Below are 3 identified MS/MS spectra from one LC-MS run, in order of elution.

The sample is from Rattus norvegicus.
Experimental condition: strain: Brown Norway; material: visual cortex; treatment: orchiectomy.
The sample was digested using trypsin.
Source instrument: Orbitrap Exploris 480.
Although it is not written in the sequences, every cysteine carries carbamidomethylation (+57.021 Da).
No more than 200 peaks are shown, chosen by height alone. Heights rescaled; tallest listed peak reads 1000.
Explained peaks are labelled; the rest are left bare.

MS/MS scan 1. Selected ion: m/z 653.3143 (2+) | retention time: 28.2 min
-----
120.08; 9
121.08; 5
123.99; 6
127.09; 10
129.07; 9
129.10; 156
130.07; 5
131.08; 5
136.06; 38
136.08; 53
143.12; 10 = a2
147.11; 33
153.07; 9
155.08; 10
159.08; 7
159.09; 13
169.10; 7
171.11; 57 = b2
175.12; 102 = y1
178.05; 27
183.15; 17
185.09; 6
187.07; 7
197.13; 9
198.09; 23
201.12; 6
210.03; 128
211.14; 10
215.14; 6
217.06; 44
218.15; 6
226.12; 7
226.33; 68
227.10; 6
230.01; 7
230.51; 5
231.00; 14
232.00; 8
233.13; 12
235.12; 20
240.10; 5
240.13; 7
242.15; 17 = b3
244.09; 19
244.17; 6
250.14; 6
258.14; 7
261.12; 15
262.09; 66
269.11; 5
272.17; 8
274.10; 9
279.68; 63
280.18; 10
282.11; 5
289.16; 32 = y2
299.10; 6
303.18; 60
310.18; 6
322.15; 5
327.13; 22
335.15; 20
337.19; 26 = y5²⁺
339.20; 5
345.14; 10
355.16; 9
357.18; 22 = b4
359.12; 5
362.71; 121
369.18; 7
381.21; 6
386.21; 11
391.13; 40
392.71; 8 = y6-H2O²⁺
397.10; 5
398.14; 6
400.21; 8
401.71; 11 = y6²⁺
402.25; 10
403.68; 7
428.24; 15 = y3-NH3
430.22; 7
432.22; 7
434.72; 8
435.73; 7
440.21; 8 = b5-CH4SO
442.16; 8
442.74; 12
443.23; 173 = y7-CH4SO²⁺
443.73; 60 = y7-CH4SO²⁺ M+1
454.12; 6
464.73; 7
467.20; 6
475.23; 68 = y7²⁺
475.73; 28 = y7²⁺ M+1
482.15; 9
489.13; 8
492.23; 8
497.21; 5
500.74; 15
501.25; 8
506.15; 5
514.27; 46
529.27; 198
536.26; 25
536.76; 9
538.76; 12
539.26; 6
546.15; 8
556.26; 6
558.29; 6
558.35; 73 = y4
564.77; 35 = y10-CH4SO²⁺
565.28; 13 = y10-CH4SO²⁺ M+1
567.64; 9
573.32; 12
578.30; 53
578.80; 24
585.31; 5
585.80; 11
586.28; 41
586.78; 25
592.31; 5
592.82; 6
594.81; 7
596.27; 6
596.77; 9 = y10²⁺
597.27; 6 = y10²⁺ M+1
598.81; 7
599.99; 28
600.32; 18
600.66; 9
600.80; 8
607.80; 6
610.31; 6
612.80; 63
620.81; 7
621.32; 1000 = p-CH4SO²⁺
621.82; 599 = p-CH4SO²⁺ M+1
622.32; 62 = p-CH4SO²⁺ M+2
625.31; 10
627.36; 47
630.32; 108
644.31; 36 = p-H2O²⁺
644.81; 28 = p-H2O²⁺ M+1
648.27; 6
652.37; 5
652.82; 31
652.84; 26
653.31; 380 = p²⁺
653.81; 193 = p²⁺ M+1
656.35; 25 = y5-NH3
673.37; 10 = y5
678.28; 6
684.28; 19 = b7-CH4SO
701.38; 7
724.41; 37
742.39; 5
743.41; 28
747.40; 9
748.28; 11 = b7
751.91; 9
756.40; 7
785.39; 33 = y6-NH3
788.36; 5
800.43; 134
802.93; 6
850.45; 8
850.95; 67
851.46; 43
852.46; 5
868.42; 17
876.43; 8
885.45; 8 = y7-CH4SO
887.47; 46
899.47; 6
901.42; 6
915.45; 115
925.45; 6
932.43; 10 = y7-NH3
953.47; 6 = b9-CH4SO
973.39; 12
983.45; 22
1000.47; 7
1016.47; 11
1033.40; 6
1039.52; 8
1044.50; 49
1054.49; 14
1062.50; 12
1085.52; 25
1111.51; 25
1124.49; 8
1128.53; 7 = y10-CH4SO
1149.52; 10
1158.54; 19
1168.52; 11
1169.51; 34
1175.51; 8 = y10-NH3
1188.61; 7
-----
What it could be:
1. LGADM(+15.99)EDLRNR	fairly high, 90%
Another precursor seems to contribute: M(+15.99)NEDGLTPEQR [z=2] - b2 262.09, y2 303.18, b3 391.13, y3 432.22, b4 506.15, y4 529.27, y5 630.32, y6 743.41, y7 800.43, y8 915.45, y9 1044.50, y10 1158.54

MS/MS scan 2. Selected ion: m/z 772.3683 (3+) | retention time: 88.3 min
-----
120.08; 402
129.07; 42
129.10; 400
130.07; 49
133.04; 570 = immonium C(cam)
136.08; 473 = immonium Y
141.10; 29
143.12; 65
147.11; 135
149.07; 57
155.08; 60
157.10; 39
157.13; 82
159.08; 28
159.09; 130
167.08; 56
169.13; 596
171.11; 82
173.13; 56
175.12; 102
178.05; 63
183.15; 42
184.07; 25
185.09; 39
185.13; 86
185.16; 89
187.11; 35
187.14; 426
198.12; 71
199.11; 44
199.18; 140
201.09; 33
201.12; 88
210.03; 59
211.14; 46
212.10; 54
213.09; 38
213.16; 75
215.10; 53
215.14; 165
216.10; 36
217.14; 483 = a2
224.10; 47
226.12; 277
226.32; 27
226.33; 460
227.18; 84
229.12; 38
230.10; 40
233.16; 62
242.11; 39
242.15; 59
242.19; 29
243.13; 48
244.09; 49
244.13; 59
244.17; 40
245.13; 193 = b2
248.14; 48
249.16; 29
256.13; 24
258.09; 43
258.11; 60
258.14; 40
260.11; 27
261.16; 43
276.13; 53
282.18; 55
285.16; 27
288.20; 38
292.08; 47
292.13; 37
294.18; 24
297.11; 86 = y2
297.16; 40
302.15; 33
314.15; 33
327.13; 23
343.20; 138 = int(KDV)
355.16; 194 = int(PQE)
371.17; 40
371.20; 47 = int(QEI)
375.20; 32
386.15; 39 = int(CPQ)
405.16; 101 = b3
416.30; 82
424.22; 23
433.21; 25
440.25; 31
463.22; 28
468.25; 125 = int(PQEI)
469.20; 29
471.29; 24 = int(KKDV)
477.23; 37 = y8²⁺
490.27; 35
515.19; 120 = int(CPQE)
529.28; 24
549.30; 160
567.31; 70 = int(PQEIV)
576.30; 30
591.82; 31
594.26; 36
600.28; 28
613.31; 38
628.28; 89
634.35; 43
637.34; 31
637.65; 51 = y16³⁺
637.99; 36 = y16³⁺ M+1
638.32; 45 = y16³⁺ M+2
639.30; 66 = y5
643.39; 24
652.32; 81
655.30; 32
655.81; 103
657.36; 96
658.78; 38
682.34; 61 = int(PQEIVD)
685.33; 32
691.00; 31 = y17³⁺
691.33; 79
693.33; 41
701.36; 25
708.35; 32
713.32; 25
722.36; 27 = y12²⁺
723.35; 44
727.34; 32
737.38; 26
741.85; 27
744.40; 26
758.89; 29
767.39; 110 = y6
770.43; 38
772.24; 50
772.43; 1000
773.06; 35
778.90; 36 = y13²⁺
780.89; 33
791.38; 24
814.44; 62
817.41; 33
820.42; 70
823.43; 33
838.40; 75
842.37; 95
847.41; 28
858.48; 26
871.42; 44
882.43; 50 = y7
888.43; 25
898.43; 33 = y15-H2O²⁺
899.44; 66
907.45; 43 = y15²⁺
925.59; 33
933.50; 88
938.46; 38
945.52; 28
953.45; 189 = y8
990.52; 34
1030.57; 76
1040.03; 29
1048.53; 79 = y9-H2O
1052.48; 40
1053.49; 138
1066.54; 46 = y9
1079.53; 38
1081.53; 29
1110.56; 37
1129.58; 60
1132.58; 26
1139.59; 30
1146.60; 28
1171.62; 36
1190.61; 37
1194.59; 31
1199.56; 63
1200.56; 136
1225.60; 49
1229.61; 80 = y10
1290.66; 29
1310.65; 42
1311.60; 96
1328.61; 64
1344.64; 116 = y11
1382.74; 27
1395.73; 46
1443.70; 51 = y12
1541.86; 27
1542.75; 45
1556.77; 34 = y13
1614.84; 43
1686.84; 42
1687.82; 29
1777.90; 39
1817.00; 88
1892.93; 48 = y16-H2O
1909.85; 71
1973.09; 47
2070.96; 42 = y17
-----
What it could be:
1. LMCPQEIVDYIADKKDVYD	high, 99%
Another precursor seems to contribute: LATPTYGDLNHLVSATM(+15.99)SGVTTSLRFPGQLNADLRK [z=5] - y1 147.11, b2 185.13, y3 416.30, b13 1395.73, y16 1817.00, y18 1973.09

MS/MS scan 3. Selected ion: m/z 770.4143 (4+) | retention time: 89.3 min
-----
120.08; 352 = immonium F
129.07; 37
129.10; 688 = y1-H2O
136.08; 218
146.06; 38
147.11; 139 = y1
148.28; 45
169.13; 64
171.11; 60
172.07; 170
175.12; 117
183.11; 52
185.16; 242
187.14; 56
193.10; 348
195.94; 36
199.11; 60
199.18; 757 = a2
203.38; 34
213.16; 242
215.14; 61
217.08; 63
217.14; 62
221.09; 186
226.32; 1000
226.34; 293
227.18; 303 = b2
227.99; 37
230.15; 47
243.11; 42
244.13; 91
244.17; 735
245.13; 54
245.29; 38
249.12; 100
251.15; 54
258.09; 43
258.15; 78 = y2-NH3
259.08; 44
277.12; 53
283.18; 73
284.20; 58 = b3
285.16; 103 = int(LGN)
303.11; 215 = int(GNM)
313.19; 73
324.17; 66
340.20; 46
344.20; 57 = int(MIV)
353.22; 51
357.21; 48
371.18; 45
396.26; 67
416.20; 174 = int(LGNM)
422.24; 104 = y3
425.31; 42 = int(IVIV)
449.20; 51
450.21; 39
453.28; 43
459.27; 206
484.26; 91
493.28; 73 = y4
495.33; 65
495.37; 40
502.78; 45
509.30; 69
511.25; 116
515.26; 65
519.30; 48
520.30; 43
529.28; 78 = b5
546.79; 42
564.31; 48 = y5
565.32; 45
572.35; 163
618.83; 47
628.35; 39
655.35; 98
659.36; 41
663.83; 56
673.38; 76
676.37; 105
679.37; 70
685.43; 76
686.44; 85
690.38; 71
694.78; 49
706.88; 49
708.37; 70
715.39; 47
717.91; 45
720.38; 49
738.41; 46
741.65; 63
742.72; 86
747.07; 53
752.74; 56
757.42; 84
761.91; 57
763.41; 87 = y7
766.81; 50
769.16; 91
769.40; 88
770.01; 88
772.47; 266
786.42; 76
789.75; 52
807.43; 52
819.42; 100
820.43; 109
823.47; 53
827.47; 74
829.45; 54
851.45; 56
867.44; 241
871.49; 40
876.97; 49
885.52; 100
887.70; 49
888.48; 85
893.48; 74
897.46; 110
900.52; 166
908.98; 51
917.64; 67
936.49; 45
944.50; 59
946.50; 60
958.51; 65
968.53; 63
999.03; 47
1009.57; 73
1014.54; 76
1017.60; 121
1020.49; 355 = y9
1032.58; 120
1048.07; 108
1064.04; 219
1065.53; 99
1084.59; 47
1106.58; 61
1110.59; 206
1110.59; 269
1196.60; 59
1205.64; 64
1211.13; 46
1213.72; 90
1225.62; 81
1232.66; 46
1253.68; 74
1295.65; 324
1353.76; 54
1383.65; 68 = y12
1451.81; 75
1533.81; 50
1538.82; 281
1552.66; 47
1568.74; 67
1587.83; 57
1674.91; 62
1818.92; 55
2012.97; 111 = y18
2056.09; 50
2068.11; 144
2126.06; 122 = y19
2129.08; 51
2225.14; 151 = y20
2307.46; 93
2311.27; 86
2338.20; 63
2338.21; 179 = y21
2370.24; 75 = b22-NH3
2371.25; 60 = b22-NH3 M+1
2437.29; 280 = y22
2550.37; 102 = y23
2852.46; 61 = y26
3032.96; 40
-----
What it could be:
1. LLGNMIVIVLGHHLGKEFSPCAQAAFQK	high, 99%